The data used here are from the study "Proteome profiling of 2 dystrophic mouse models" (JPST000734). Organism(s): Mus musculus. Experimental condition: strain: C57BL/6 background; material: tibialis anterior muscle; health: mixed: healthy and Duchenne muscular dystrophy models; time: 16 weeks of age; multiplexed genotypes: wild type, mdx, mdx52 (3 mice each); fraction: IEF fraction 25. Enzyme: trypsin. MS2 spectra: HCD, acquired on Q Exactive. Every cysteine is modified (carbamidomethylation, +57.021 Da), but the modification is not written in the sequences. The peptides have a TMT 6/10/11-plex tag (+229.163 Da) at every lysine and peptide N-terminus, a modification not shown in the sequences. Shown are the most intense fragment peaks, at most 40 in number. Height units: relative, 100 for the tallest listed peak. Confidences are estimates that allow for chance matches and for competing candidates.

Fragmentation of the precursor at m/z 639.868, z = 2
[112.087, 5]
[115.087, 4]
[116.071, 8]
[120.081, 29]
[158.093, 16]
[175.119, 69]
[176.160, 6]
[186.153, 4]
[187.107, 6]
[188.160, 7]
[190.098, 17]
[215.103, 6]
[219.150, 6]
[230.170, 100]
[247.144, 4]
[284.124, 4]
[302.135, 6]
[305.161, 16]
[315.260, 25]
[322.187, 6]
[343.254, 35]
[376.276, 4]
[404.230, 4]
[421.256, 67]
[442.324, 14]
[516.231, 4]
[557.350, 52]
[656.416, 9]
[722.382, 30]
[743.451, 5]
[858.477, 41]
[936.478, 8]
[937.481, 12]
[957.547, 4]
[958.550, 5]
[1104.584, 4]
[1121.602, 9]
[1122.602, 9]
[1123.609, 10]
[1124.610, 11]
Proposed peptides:
- IVDVSDVFR [99%]
Mods: only the fixed ones
Share of listed intensity explained: 83%
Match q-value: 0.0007
Protein: Aspartate--tRNA ligase, mitochondrial (Dars2, Q8BIP0)
Protein positions: 340-348
Species: Mus musculus
Precursor neutral mass: 1277.721 Da
Explained peaks: 112.087 Imm-R-NH3, 120.081 Imm-F, 158.093 y1-NH3, 175.119 y1, 187.107 VS internal, 215.103 VD internal, 219.150 VF-CO internal, 230.170 whole tag, 247.144 VF internal, 284.124 DVS-H2O internal, 302.135 DVS internal, 305.161 y2-NH3, 315.260 a1, 322.187 y2, 343.254 b1, 404.230 y3-NH3, 421.256 y3, 442.324 b2, 557.350 b3, 656.416 b4, 722.382 y6, 743.451 b5, 858.477 b6, 936.478 y8, 957.547 b7